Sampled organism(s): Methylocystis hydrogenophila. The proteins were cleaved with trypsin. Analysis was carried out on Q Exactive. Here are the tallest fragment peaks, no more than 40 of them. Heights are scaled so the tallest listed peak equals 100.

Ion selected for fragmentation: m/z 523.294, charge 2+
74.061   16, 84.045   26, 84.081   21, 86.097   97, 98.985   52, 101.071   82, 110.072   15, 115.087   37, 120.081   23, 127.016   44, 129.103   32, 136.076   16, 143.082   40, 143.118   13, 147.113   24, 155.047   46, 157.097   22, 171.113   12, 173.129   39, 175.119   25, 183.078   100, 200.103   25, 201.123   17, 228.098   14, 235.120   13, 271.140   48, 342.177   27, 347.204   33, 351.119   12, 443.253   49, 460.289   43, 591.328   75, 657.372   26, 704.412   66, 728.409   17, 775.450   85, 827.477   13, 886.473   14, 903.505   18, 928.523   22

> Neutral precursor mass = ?
Result 1044.573 Da; calc: (m/z − 1.00728) × 2.

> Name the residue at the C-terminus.
Arginine [R].

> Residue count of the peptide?
10 amino acid residues.

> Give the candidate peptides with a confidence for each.
AAQALMLATR
Estimated confidence: 99%
Other candidates: none

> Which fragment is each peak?
74.061: imm T
84.045: imm Q-NH3
86.097: imm L/I
101.071: imm Q
115.087: a2
143.082: b2
175.119: y1
200.103: AQ internal
271.140: b3
342.177: b4
347.204: y3
460.289: y4
591.328: y5
704.412: y6
775.450: y7
903.505: y8

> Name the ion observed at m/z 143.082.
Identity of m/z 143.082: b2 - the first 2 residues (AA), charge 1+.